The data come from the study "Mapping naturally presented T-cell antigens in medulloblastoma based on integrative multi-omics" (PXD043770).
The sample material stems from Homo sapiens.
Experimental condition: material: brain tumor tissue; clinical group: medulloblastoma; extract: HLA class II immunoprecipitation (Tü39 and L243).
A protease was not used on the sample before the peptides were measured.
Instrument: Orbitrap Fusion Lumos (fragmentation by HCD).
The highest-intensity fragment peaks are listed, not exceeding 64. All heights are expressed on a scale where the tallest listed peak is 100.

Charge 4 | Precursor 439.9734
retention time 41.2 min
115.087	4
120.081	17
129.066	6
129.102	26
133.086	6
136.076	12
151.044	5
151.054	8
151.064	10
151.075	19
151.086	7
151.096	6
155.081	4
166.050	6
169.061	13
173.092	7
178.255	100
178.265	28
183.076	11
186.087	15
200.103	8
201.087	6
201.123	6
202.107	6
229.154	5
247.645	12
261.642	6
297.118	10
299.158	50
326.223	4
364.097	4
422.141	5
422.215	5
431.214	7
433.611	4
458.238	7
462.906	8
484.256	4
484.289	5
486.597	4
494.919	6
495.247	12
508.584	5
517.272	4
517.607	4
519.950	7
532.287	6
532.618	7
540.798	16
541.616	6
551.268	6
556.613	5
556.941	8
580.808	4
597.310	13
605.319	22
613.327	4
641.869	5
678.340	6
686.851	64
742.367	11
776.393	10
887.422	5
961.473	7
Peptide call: AQGQYELRVDLRDHG
Estimated probability: 0.90
Competing matches: none in contention
PTMs: none | Molecular formula: C74H117N25O25 | Precursor error: -0.4 ppm | Explained intensity: 33% | Neutral mass: 1755.864 Da | Stretches of unproven order: G3-Q4, R8-D10, L11-G15
Fragment matches:
- 136.076: Y immonium
- 183.076: b2-NH3
- 200.103: b2
- 299.158: y5 2+
- 422.215: y14 4+
- 458.238: y11 3+
- 484.256: y8 2+
- 484.289: int LRVD
- 532.287: y9-NH3 2+
- 540.798: y9 2+
- 597.310: y5
- 605.319: y10 2+
- 678.340: y11-NH3 2+
- 686.851: y11 2+
- 742.367: y12-NH3 2+